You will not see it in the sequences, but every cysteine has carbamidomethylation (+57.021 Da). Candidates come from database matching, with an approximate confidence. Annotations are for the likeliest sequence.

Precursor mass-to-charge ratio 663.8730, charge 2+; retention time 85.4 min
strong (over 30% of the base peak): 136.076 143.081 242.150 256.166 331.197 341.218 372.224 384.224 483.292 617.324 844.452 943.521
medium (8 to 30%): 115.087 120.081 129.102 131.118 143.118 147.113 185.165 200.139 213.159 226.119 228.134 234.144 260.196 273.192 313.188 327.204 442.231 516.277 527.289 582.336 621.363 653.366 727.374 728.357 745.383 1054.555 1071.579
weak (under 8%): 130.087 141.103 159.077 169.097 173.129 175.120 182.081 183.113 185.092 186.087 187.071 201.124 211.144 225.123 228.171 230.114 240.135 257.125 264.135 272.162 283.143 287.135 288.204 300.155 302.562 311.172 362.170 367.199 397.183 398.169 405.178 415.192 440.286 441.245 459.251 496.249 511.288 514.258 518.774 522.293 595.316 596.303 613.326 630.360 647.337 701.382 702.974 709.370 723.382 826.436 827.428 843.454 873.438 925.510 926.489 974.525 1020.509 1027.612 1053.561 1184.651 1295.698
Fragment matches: 331.197 -> y3 | 844.452 -> y8 | 242.150 -> internal IQ | 143.081 -> b1 | 943.521 -> y9 | 384.224 -> b3 | 256.166 -> b2 | 483.292 -> b4 | 341.218 -> internal IQV | 617.324 -> y6 | 115.087 -> a1 | 728.357 -> y7-17 | 745.383 -> y7 | 516.277 -> y5 | 147.113 -> y1 | 228.134 -> internal QV | 1071.579 -> y10 | 129.102 -> y1-18 | 1054.555 -> y10-17 | 234.144 -> y2 | 527.289 -> y10-18(2+) | 442.231 -> y4-17 | 226.119 -> internal QP | 200.139 -> internal QV-28 | 327.204 -> internal QVV | 313.188 -> y3-18 | 727.374 -> y7-18 | 186.087 -> internal GQ | 159.077 -> internal TG | 826.436 -> y8-18 | 287.135 -> internal QTG | 130.087 -> y1-17 | 926.489 -> y9-17 | 415.192 -> internal QTGQ | 230.114 -> internal QT | 440.286 -> internal IQVV | 441.245 -> y4-18 | 367.199 -> b3-17 | 1053.561 -> y10-18 | 185.092 -> internal PS | 228.171 -> a2 | 459.251 -> y4 | 925.510 -> y9-18 | 827.428 -> y8-17
Shortlist:
1. (+43.01)-VIQVVQTGQPSK - 0.90
Modifications: carbamylation on the N-terminus | Monoisotopic mass: 1325.7303 Da | Intensity explained: 71% | Backbone bonds with an ion: 11 of 11 | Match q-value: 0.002 | Residues the ladder does not order: none

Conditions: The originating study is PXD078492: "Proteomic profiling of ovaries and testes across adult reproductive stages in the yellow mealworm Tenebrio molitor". The sample material stems from Tenebrio molitor. Experimental condition: material: ovary; time: 1 days post-eclosion. Protease used: trypsin. Peptides were fragmented with HCD and the spectra were recorded on Q Exactive HF.